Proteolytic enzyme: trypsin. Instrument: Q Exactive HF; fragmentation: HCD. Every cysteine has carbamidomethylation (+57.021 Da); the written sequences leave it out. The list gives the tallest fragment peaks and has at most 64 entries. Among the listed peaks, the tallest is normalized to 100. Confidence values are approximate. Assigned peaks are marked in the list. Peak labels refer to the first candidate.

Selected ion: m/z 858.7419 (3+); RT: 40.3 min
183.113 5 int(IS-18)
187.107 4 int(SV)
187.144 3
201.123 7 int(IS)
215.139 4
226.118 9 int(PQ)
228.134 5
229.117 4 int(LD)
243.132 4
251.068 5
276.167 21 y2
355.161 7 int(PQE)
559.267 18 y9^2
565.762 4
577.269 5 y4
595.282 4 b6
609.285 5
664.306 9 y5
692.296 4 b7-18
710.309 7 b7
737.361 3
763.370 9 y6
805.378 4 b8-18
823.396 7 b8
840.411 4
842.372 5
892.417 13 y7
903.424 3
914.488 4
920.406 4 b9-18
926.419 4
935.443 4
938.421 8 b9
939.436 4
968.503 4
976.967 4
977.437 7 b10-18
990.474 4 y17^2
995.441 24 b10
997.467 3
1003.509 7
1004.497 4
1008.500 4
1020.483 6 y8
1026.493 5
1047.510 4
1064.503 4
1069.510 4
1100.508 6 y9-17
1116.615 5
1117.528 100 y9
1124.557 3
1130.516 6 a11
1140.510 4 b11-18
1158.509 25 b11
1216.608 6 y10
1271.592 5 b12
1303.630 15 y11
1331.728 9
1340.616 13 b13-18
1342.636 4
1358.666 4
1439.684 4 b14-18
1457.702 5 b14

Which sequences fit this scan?
1. ESHGALDIDGYISVPQEVSWDTR (confidence 0.99)

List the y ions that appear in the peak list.
y2, y4, y5, y6, y7, y8, y9, y10, y11 and y17.

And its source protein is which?
Peptidase S9 prolyl oligopeptidase catalytic domain-containing protein (pdam_00013452, A0A3M6TEU2, Pocillopora damicornis), residues 355 to 377; number of other genes with the same peptide: 1.